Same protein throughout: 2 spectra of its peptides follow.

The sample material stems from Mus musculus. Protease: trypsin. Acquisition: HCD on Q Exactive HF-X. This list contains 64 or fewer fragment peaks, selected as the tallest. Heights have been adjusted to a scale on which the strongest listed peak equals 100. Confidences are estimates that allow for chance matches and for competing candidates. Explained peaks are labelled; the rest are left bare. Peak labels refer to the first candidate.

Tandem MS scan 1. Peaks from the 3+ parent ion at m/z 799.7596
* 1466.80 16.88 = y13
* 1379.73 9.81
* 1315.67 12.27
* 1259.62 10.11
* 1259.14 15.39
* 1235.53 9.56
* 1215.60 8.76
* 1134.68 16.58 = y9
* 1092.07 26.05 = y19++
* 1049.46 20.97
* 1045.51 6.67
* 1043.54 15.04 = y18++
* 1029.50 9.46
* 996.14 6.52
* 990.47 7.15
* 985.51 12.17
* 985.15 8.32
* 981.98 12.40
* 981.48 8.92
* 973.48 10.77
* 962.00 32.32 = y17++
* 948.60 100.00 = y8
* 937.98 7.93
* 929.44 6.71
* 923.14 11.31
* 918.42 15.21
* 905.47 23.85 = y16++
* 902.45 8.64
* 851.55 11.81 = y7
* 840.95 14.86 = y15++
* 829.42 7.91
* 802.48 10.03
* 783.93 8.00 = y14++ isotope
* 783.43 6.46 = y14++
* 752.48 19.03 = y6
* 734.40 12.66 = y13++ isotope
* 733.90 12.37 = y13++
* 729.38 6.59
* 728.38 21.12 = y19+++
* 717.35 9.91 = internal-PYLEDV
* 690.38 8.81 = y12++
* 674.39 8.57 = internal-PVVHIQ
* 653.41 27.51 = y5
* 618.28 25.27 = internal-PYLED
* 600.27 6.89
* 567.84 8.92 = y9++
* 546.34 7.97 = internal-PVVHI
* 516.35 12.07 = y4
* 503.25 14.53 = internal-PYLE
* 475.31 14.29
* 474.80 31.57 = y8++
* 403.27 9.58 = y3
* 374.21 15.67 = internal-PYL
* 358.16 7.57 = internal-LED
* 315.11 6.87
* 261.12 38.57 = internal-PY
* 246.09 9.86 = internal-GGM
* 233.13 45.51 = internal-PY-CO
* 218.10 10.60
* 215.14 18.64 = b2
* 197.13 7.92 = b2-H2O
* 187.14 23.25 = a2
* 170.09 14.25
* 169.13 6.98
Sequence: LTPYLEDVSGGMWPVVHIQKK
Match probability: 0.99
Alternative assignments: n/a

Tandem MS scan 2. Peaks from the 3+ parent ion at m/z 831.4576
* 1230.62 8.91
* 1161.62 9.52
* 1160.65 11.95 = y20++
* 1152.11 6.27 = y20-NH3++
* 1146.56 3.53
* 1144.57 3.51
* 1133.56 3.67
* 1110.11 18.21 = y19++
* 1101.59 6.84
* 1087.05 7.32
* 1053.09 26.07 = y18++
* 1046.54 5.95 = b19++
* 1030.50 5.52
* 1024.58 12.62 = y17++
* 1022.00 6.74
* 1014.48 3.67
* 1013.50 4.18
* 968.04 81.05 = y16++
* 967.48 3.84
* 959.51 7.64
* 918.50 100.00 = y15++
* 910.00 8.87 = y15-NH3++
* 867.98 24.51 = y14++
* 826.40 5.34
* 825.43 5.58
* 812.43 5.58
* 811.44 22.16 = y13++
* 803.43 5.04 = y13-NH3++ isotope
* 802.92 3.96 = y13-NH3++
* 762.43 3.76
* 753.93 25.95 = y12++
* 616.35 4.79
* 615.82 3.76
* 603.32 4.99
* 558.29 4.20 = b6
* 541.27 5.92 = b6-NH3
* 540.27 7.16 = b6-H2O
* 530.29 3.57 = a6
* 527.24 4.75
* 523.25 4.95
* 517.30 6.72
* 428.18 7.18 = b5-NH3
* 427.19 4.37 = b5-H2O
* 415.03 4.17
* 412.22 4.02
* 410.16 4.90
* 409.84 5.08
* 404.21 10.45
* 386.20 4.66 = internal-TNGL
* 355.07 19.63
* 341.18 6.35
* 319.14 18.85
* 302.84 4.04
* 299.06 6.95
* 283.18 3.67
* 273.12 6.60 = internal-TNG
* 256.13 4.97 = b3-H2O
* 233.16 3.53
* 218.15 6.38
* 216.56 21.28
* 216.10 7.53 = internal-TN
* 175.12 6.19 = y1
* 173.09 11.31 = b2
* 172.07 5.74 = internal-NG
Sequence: TATNGLVTLDNTNLQIHRELLR
Match probability: 0.99
Alternative assignments: n/a

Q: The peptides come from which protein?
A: HECT domain E3 ubiquitin protein ligase 4 (Hectd4, E9Q2E4).